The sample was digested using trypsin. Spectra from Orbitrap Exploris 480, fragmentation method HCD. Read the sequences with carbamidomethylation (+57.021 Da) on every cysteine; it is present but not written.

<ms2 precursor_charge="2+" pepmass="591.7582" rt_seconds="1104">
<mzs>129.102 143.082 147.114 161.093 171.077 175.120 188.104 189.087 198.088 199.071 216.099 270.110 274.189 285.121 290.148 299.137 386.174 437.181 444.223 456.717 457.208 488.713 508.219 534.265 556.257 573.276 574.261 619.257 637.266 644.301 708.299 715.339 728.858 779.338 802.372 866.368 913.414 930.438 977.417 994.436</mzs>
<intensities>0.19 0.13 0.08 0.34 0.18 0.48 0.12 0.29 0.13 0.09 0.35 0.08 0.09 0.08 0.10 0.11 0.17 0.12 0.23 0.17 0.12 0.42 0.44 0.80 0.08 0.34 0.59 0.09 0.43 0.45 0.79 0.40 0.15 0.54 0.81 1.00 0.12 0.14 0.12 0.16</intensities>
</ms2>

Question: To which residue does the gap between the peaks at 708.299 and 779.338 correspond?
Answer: The two peaks differ by 71.039; this matches alanine (A), residue mass 71.037.

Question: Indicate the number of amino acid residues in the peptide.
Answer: Length: 11 residues.

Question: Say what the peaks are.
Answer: 175.120 y(1); 290.148 y(2); 437.181 y(3); 508.219 y(4); 637.266 y(5); 708.299 y(6); 779.338 y(7); 866.368 y(8); 994.436 y(9); 189.087 b(2); 444.223 y(4)-CH4SO; 619.257 y(5)-H2O; 644.301 y(6)-CH4SO; 715.339 y(7)-CH4SO; 802.372 y(8)-CH4SO; 488.713 y(9)-H2O^2; 171.077 b(2)-H2O; 299.137 b(3)-H2O; 386.174 b(4)-H2O; 457.208 b(5)-H2O; 161.093 a(2); 143.082 AA internal; 188.104 SQ-CO internal; 198.088 SQ-H2O internal; 216.099 SQ internal

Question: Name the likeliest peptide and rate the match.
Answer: TSQSAAEAM(ox)DR - 99%

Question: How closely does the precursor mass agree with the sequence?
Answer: By calculation the m/z is 591.7564, which means an error of +3.0 ppm.

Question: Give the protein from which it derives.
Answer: Yellow-d (692999, A0A8R2C5V1), residues 337 to 347; the same sequence is also encoded elsewhere (other genes: 1).

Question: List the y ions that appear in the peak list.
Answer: y1, y2, y3, y4, y5, y6, y7, y8 and y9.